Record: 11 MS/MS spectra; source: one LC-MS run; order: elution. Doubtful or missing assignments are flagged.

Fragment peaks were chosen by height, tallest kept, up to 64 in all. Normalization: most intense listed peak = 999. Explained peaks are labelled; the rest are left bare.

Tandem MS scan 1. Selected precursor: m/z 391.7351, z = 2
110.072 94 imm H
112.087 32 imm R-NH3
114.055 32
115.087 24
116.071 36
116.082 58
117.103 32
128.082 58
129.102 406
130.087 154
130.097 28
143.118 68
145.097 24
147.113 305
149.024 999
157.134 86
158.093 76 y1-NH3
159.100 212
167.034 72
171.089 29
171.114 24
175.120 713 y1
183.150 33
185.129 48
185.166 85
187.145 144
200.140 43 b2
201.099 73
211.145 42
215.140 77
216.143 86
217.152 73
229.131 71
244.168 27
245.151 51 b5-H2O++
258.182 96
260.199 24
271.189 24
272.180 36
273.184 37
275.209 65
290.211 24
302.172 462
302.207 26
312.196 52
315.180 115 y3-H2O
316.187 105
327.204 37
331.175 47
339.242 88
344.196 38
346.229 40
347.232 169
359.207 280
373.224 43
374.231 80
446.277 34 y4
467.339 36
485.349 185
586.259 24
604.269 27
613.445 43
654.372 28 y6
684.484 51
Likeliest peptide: KAHLGTR
Confidence: 0.85
Modified residues: none

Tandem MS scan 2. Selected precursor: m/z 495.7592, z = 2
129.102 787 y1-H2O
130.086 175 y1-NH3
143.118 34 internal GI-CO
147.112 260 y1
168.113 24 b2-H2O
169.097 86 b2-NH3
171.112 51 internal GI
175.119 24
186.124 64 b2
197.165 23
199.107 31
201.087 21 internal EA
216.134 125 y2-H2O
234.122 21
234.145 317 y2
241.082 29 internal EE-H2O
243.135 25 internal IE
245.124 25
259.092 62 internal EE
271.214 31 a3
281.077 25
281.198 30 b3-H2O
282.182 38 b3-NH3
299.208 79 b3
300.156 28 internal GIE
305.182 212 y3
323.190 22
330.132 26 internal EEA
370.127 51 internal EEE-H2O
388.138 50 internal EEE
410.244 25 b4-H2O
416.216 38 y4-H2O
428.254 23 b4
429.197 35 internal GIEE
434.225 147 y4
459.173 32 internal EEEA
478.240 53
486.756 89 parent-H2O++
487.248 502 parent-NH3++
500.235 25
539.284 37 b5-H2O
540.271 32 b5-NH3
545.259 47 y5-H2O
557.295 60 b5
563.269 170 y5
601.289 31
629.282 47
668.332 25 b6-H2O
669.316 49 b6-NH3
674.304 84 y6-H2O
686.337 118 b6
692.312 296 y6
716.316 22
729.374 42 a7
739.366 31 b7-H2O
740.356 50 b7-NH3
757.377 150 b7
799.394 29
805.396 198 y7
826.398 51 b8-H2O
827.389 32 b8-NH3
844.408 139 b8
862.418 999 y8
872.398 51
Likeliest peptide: KGIEEEASK
Confidence: 0.99
Modified residues: none

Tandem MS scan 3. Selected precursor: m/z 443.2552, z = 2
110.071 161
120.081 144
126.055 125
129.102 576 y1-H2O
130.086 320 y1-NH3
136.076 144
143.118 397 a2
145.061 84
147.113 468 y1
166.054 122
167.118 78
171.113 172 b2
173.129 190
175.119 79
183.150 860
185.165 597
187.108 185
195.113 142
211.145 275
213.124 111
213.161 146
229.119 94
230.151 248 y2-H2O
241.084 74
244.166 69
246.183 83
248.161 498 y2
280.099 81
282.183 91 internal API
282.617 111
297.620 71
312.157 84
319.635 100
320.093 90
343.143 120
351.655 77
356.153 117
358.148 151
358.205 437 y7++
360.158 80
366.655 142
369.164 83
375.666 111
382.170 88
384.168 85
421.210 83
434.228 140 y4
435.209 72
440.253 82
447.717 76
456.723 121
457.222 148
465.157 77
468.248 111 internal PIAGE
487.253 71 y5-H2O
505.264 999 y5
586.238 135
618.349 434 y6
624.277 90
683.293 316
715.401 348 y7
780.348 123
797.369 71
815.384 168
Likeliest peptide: VAPIAGETK
Confidence: 0.99
Modified residues: none

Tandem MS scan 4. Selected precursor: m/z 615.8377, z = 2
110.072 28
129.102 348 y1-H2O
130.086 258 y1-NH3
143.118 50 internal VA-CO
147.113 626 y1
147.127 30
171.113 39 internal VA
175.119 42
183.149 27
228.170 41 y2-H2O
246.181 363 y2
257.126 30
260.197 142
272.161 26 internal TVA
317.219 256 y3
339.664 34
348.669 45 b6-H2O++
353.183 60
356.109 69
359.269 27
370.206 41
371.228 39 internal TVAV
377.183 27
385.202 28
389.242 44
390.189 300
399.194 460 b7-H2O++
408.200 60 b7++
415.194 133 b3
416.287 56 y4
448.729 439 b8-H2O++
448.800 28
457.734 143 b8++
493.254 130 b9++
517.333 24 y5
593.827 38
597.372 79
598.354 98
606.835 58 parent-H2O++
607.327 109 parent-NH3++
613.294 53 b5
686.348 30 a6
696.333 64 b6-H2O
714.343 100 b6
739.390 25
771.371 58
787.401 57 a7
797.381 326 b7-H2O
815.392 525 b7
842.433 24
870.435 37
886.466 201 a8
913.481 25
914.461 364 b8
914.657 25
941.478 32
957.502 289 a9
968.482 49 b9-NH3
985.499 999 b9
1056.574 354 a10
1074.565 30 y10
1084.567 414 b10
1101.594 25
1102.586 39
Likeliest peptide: REEPTTTVAVK
Confidence: 0.99
Modified residues: none

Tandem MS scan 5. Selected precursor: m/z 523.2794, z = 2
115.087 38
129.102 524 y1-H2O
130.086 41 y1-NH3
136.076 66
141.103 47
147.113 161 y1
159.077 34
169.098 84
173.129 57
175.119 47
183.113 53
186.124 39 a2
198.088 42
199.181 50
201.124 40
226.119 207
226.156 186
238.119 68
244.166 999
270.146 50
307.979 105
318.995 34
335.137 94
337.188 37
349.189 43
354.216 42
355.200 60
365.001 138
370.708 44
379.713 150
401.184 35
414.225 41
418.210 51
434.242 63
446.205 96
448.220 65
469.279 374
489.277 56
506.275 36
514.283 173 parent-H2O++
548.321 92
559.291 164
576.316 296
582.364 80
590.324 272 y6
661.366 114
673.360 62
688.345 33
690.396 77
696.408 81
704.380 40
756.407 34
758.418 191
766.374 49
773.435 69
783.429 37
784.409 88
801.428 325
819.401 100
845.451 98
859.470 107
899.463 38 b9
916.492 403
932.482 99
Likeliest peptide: VNEISGGEIK
Confidence: 0.45
Alternatives: LSSSASPAPTK (0.10)
The fragments do not clearly separate these candidates.

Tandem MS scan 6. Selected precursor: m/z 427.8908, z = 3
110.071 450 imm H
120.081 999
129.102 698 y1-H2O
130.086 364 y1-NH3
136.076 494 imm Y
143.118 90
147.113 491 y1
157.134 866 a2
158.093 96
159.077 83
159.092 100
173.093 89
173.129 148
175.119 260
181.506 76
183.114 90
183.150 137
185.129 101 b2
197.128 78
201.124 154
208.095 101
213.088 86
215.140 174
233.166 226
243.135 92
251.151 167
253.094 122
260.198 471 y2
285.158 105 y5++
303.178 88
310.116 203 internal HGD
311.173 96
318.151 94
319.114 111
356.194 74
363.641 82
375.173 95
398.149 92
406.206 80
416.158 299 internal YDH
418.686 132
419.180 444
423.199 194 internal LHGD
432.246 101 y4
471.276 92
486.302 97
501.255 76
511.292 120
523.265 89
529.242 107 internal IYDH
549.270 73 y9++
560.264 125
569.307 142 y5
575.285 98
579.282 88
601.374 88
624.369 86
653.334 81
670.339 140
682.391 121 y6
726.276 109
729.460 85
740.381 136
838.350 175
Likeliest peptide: AIYDHLHGDLK
Confidence: 0.99
Modified residues: none

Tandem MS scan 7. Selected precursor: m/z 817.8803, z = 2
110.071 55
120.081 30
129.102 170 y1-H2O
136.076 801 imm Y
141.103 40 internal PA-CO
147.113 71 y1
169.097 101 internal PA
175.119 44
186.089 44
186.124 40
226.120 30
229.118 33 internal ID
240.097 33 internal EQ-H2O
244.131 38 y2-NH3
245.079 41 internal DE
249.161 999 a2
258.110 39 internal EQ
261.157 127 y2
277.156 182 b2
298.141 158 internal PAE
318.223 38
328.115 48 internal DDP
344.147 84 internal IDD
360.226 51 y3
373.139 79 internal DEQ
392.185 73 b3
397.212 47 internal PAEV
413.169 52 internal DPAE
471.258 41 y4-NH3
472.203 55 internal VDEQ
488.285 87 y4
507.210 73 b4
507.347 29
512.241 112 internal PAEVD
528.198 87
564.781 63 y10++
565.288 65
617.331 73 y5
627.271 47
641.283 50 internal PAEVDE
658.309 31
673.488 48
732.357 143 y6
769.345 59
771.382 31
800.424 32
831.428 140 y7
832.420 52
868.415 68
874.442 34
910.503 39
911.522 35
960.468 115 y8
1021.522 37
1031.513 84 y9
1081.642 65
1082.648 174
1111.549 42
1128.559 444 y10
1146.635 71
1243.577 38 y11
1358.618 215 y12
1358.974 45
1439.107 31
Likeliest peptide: YIDDPAEVDEQVNK
Confidence: 0.99
Modified residues: none

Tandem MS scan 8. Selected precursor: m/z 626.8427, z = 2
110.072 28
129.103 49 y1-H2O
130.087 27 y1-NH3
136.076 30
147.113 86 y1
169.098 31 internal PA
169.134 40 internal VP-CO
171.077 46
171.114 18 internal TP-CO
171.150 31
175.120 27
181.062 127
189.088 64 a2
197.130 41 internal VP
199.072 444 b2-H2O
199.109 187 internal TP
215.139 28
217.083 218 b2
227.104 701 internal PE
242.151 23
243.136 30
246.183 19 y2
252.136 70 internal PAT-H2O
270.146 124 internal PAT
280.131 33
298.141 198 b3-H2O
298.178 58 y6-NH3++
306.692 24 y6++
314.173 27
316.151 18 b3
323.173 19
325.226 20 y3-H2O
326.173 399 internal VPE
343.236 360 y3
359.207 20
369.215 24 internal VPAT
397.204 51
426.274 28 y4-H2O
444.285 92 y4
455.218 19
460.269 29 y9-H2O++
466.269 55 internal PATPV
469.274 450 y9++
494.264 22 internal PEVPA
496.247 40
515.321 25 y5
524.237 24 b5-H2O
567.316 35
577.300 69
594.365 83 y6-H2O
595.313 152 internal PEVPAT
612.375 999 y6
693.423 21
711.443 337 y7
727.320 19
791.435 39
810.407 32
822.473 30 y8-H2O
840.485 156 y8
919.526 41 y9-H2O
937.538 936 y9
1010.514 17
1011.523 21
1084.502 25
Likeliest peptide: ESVPEVPATPVK
Confidence: 0.99
Modified residues: none

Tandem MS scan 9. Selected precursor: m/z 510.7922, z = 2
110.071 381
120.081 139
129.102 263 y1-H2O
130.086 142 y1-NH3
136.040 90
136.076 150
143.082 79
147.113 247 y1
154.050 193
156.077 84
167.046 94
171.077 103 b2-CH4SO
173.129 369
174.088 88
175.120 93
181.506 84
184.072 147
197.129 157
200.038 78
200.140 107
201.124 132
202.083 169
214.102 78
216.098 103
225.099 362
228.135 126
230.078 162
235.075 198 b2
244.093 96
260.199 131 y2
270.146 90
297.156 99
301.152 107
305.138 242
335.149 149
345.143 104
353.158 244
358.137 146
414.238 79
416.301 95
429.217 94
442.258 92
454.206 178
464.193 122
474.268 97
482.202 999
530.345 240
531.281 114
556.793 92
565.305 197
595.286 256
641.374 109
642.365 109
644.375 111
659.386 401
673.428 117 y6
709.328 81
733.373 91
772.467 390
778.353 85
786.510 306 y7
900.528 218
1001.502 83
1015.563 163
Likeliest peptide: SM[+15.9949]INSVLLK
Confidence: 0.90
Modified residues: oxidation on M2

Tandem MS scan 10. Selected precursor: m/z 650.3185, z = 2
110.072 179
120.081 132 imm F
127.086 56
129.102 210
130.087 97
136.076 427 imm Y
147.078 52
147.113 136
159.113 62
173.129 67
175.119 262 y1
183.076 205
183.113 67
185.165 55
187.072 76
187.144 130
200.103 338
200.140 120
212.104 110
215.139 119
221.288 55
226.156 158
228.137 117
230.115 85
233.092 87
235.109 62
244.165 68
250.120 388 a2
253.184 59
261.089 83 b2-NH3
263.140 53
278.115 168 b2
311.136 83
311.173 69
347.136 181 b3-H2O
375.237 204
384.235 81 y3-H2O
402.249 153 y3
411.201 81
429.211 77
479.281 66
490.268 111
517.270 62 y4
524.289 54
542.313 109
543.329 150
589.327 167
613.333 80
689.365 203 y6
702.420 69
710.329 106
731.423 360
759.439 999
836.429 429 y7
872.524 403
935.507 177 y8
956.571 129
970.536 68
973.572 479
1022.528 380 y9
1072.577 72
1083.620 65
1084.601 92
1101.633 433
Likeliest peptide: NYSVFTADQVR
Confidence: 0.99
Modified residues: none
Looks chimeric with: AQQTIGLVDTVR (2+), giving 200.103 [b2]; 375.237 [y3]; 429.211 [b4]; 490.268 [y4]; 702.420 [y6]; 759.439 [y7]; 872.524 [y8]; 973.572 [y9]; 1101.633 [y10]

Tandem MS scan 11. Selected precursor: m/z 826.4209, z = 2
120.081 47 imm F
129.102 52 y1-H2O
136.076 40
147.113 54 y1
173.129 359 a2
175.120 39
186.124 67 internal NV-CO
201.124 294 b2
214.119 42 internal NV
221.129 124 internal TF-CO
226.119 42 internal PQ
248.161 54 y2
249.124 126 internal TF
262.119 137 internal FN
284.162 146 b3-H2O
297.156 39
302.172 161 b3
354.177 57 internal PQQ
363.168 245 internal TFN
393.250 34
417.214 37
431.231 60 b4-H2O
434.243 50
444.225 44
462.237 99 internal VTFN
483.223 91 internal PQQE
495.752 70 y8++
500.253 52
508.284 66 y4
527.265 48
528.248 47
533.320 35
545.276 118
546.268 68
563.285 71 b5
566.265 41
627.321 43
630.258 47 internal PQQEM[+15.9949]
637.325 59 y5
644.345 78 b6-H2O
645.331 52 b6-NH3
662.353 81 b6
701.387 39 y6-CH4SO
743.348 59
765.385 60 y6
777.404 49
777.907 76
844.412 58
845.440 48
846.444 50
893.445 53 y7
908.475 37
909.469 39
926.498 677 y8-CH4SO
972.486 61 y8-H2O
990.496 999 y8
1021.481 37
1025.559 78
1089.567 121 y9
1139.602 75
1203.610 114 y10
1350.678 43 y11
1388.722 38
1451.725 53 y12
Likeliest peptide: TVTFNVPQQEM[+15.9949]LTK
Confidence: 0.99
Modified residues: oxidation on M11

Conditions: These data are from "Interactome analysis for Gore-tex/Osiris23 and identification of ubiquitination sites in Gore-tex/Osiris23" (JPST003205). The material is from Drosophila melanogaster. Proteolytic enzyme: trypsin.